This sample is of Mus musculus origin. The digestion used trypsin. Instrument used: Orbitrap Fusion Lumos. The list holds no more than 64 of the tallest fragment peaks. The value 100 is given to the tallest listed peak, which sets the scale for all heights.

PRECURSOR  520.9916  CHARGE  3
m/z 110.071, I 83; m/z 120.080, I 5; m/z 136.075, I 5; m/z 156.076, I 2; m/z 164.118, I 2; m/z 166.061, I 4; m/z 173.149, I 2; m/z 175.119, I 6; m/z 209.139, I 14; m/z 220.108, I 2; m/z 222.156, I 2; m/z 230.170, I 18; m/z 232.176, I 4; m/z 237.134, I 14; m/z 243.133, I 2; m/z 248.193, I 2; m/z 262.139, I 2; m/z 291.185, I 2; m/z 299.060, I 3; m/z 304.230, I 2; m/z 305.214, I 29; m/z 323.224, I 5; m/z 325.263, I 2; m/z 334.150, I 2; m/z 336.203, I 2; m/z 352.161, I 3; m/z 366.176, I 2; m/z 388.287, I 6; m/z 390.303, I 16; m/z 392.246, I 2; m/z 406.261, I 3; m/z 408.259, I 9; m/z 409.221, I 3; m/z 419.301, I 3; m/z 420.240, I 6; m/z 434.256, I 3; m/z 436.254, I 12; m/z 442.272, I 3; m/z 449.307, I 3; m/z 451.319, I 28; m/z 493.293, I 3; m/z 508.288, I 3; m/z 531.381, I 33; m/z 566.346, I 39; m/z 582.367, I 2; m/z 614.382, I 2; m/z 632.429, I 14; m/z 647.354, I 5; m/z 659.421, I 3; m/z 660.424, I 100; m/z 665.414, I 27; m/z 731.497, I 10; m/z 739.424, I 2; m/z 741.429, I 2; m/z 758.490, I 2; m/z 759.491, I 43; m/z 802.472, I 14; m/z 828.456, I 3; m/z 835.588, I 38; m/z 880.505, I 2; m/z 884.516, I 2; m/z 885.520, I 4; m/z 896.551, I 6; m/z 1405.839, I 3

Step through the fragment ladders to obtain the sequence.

From precursor m/z 520.9916 and charge 3+, the neutral mass comes to 1559.953 Da.

The y series goes from the C-terminus, and its starting value is water plus a proton (19.018):
y1 451.319: +432.301 = K(+304.21)
y2 566.346: +115.027 = D
y3 665.414: +99.068 = V
y4 802.472: +137.058 = H
Delta mass, final y ion to intact peptide (MH+): 758.49 = a gap, not read here

The b-ion series, read from the N-terminus, with a start of 1.007 (one proton):
b2 531.381: +530.374 = tentatively L/I + L/I, after taking off the terminal +304.21
b3 660.424: +129.043 = E
b4 759.491: +99.067 = V
b5 896.551: +137.060 = H
Between the last b ion and the whole peptide (MH+ - H2O): 646.40 = a gap, not read here

Reading, N- to C-terminus: {530.374}EVHVDK[+304.2071] (unresolved stretches are given as masses).

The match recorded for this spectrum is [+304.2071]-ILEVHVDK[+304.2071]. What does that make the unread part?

[+304.2071]-IL accounts for the 530.374 gap (calc. 530.375).
The peptide's calculated mass is 1559.953 Da.

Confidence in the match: high
Peak labels: 110.071 = imm. H, 209.139 = int VH-CO, 237.134 = int VH, 243.133 = int LE, 305.214 = whole tag, 336.203 = int VHV, 352.161 = int HVD, 366.176 = int EVH, 390.303 = a1+, 442.272 = y5-H2O++, 451.319 = y1+, 531.381 = b2+, 566.346 = y2+, 632.429 = a3+, 660.424 = b3+, 665.414 = y3+, 731.497 = a4+, 759.491 = b4+, 802.472 = y4+, 884.516 = y5-NH3+, 896.551 = b5+